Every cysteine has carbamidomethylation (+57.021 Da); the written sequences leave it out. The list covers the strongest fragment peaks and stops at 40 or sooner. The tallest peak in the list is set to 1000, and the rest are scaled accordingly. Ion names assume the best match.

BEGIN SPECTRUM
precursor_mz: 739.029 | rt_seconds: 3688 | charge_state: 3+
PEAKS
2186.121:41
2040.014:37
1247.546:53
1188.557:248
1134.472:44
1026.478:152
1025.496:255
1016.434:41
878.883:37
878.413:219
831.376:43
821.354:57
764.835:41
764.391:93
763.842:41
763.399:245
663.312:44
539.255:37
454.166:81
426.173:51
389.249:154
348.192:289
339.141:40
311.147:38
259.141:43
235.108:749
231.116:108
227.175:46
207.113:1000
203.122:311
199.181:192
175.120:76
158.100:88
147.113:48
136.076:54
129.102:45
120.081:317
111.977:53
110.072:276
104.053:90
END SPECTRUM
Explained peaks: immonium H at 110.072, immonium F at 120.081, immonium Y at 136.076, y1 at 175.120, int. LL-CO at 199.181, a2 at 207.113, int. LL at 227.175, b2 at 235.108, y2-NH3 at 259.141, int. SGGH at 339.141, b3 at 348.192, y3 at 389.249, y11++ at 663.312, y7 at 763.399, y14++ at 763.842, y15++ at 821.354, y8 at 878.413, y9 at 1025.496, y10 at 1188.557
Interpretation: SFLLLDSGGHYFDGTTDITR
Confidence in the match: firm, 99%
PTMs: none | Explained intensity: 74% | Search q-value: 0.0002 | Neutral mass: 2214.065 Da

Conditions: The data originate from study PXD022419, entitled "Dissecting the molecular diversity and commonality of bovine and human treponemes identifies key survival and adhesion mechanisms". Recorded for this sample: organism: Treponema pedis; material: cell pellet. The digesting enzyme was trypsin. Measured on Q Exactive.